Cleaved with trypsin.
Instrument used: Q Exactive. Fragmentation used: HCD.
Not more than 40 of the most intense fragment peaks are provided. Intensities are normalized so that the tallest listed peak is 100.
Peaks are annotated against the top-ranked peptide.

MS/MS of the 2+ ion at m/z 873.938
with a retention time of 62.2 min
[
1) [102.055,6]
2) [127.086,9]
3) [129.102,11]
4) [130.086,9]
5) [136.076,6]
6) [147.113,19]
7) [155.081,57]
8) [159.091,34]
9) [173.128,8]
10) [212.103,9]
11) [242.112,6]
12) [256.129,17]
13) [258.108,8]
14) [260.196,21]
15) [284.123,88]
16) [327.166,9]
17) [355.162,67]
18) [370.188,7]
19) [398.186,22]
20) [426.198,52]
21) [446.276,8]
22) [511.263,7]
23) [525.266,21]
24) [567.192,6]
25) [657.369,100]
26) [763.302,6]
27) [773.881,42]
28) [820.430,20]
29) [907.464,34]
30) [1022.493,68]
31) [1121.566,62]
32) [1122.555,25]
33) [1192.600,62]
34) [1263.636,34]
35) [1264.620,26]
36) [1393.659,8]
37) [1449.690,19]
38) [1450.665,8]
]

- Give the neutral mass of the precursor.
  Neutral mass = 2 × (m/z − 1.00728) = 1745.861 Da.

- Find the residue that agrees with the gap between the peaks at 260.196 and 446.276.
  For a gap of 186.080, the match is tryptophan (W), with residue mass 186.079.

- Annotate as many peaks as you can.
  102.055 = Imm-E | 127.086 = int(PG-CO) | 129.102 = y1-H2O | 130.086 = y1-NH3 | 136.076 = Imm-Y | 147.113 = y1 | 155.081 = int(PG) | 159.091 = Imm-W | 173.128 = a2 | 212.103 = int(PN) | 242.112 = int(SPG) | 258.108 = int(GEA) | 260.196 = y2 | 284.123 = int(PGE) | 355.162 = int(PGEA) | 426.198 = int(PGEAA) | 446.276 = y3 | 511.263 = int(PNWL) | 525.266 = int(PGEAAV) | 657.369 = y5 | 773.881 = y14++ | 820.430 = y6 | 907.464 = y7 | 1022.493 = y8 | 1121.566 = y9 | 1192.600 = y10 | 1263.636 = y11 | 1449.690 = y13

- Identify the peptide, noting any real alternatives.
  LSPGEAAVDSYPNWLK, 99%

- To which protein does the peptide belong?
  Extracellular serine/threonine protein kinase FAM20C (FAM20C, Q8IXL6), residues 213 to 228.

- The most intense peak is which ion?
  m/z 657.369 is due to y5, that is, the last 5 residues (PNWLK), charge 1+.

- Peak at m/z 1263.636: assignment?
  For m/z 1263.636, the assignment is y11: the last 11 residues (AAVDSYPNWLK), charge 1+.